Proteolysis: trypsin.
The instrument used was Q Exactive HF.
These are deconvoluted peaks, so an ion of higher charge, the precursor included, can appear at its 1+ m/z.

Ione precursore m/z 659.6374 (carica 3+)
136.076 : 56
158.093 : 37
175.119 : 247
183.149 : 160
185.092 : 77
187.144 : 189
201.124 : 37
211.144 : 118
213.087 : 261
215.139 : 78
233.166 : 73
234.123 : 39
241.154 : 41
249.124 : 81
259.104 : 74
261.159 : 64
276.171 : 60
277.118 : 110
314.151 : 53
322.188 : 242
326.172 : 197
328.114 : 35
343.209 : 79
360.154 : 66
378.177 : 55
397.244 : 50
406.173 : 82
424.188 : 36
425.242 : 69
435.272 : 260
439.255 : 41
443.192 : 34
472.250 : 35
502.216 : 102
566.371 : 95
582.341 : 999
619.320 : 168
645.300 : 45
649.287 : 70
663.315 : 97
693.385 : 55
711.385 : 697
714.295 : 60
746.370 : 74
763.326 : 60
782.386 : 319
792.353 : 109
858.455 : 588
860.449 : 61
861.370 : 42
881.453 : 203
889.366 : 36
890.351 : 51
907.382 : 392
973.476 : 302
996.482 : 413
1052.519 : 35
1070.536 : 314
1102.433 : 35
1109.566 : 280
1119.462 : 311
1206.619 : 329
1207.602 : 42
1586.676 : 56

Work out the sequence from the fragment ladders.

The precursor at m/z 659.6374 with charge 3+ has a neutral mass of 1975.890 Da.

Reading from the C-terminal end, the y series starts at water plus a proton (19.018):
y1 175.119: +156.101 = R
y2 322.188: +147.069 = F
y3 435.272: +113.084 = L/I
y4 582.341: +147.069 = F
y5 711.385: +129.044 = E
y6 858.455: +147.070 = F
y7 973.476: +115.021 = D
y8 1070.536: +97.060 = P
MH+ exceeds the last y ion by 906.36, corresponding to unidentified residues

The b series goes from the N-terminus, and its starting value is a proton (1.007):
b 259.104: +258.097 = maybe E + E
b 406.173: +147.069 = F
b 663.315: +257.142 = a gap that may be E + K, or R + T (this step gives no order)
b 792.353: +129.038 = E
b 907.382: +115.029 = D
b 1119.462: +212.080 = a gap that may be D + P (this step gives no order)

What the steps support is {258.097}F{257.142}EDPDFEFLFR; they leave the rest open. I and L are not distinguished.

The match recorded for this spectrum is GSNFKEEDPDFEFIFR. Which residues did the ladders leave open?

- GSN: calculated 258.096, observed 258.097
- KE: calculated 257.138, observed 257.142
Peptide mass: 1975.895 Da (calculated).

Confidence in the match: 99%
Fragment ions:
y1-NH3: 158.093
y1: 175.119
internal-DP-CO: 185.092
internal-DP: 213.087
internal-FI-CO: 233.166
internal-FE-CO: 249.124
b3: 259.104
internal-FI: 261.159
internal-FK: 276.171
internal-FE: 277.118
y2: 322.188
internal-DPD: 328.114
internal-PDF: 360.154
a4: 378.177
b4: 406.173
internal-FEF: 424.188
y3: 435.272
internal-KEED: 502.216
y4: 582.341
b6-H2O: 645.300
y10-NH3²⁺: 649.287
b6: 663.315
y5: 711.385
b7: 792.353
y6: 858.455
b8-H2O: 889.366
b8-NH3: 890.351
b8: 907.382
y7: 973.476
y8-H2O: 1052.519
y8: 1070.536
b10-NH3: 1102.433
b10: 1119.462